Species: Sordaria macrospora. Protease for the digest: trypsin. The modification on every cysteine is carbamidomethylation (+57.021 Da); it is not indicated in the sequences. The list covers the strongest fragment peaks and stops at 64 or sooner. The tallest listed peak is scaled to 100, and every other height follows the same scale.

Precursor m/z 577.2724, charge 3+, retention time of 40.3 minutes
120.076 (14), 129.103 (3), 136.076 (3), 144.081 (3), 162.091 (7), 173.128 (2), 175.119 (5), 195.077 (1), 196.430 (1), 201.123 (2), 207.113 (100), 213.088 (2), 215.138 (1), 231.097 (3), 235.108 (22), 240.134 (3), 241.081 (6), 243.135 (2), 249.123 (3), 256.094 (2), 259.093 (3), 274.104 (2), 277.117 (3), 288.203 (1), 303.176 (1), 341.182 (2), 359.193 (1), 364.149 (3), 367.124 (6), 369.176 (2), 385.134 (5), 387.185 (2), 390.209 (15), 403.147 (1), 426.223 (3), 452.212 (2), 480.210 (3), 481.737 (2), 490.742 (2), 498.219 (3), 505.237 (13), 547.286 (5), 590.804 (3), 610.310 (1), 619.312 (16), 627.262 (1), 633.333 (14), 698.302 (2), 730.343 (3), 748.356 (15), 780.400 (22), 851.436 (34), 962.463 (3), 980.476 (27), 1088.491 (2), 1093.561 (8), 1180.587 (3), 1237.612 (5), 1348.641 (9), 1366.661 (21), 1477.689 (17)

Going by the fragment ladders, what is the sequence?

The 3+ precursor at m/z 577.2724 corresponds to a neutral mass of 1728.795 Da.

The y ladder begins at 19.018 (water plus a proton) and is read from the C-terminus:
y1 175.119: +156.101 = R
y2 303.176: +128.057 = Q
y3 390.209: +87.033 = S
y4 505.237: +115.028 = D
y5 633.333: +128.096 = K
y6 780.400: +147.067 = F
y7 851.436: +71.036 = A
y8 980.476: +129.040 = E
y9 1093.561: +113.085 = L/I
y10 1180.587: +87.026 = S
y11 1237.612: +57.025 = G
y12 1366.661: +129.049 = E
Last y ion to whole peptide (MH+): 363.14 = a gap that this step does not resolve

Beginning at a proton (1.007), read the b ions from the N-terminus:
b2 235.108: +234.101 = a gap consistent with A + Y, or F + S, or H + P
b3 364.149: +129.041 = E

Putting the steps together: <234.101>EEGSLEAFKDSQR. This is not a full sequence. Leu and Ile weigh the same, so both are written L.

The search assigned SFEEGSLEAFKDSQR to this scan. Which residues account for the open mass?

SF accounts for the 234.101 gap (calc. 234.100).
The whole peptide comes to 1728.795 Da, against 1728.795 measured.

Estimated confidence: 99%
Fragment assignments: 173.13 is int. SL-CO; 175.12 is y1; 201.12 is int. SL; 207.11 is a2; 215.14 is int. LE-CO; 231.10 is int. EE-CO; 235.11 is b2; 241.08 is int. EE-H2O; 243.14 is int. LE; 249.12 is int. FE-CO; 256.09 is int. EGS-H2O; 259.09 is int. EE; 274.10 is int. EGS; 277.12 is int. FE; 303.18 is y2; 364.15 is b3; 387.19 is int. EGSL; 390.21 is y3; 403.15 is int. EEGS; 426.22 is y7(2+); 481.74 is y8-H2O(2+); 490.74 is y8(2+); 505.24 is y4; 547.29 is y9(2+); 590.80 is y10(2+); 610.31 is y11-H2O(2+); 619.31 is y11(2+); 633.33 is y5; 748.36 is y13(2+); 780.40 is y6; 851.44 is y7; 962.46 is y8-H2O; 980.48 is y8; 1093.56 is y9; 1180.59 is y10; 1237.61 is y11; 1348.64 is y12-H2O; 1366.66 is y12; 1477.69 is y13-H2O